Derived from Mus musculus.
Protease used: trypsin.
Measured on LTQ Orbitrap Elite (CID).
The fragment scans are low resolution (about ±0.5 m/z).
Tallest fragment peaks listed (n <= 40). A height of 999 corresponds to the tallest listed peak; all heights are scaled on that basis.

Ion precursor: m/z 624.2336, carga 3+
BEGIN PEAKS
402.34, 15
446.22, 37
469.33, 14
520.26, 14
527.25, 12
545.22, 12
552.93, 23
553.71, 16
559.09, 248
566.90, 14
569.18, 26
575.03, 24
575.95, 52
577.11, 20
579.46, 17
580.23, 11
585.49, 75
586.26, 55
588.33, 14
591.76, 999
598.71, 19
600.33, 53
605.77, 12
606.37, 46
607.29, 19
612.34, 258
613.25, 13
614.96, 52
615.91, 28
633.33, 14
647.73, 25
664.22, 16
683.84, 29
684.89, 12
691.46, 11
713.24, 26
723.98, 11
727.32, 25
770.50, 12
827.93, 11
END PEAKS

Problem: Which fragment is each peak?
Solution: 446.22 [y4] | 569.18 [y9 2+] | 683.84 [y11 2+ +TQ] | 727.32 [y12 2+ +S] | 606.37 [b6] | 647.73 [b11 2+] | 559.09 [y5-H2O] | 591.76 [p-H3PO4 3+] | 607.29 [b6 isotope]

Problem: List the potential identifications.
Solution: SENSSTQS(+79.97)S(+79.97)PEMPTTK
Estimated confidence: 0.98
Other contenders: none

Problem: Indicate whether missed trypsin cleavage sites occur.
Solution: No missed cleavages.

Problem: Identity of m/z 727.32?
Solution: You are looking at y12 2+ at m/z 727.32, which corresponds to the last 12 residues (STQSSPEMPTTK), charge 2+.

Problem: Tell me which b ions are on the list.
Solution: b6 and b11.